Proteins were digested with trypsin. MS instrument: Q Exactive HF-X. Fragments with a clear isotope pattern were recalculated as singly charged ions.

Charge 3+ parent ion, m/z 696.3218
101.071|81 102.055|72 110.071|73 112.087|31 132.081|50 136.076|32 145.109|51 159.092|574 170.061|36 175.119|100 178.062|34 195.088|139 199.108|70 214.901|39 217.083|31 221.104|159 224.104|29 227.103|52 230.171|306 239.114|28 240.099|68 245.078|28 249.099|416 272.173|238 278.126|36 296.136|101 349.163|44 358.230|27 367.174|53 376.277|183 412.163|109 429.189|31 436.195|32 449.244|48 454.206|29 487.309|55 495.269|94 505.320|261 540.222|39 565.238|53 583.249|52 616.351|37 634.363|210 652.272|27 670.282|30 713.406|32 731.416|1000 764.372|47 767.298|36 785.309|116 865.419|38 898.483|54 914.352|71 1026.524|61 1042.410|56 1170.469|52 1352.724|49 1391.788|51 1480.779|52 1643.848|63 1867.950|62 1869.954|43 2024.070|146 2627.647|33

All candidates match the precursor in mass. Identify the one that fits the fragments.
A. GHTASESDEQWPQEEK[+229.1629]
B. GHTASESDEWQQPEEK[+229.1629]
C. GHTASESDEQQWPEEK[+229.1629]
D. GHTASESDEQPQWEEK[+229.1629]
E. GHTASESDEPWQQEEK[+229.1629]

C
Matches among the b and y ions: 12 for A, 12 for B, 14 for C, 12 for D and 11 for E.

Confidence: 0.99
Marked peaks: 101.071: immonium Q, 102.055: immonium E, 110.071: immonium H, 159.092: immonium W, 195.088: b2, 199.108: int(PE-CO), 217.083: int(SE), 221.104: int(HT-H2O), 227.103: int(PE), 230.171: tag ion, 239.114: int(HT), 245.078: int(DE), 278.126: b3-H2O, 296.136: b3, 349.163: b4-H2O, 367.174: b4, 376.277: y1, 436.195: b5-H2O, 454.206: b5, 487.309: y2-H2O, 505.320: y2, 565.238: b6-H2O, 583.249: b6, 616.351: y3-H2O, 634.363: y3, 652.272: b7-H2O, 670.282: b7, 713.406: y4-H2O, 731.416: y4, 767.298: b8-H2O, 785.309: b8, 914.352: b9, 1042.410: b10, 1170.469: b11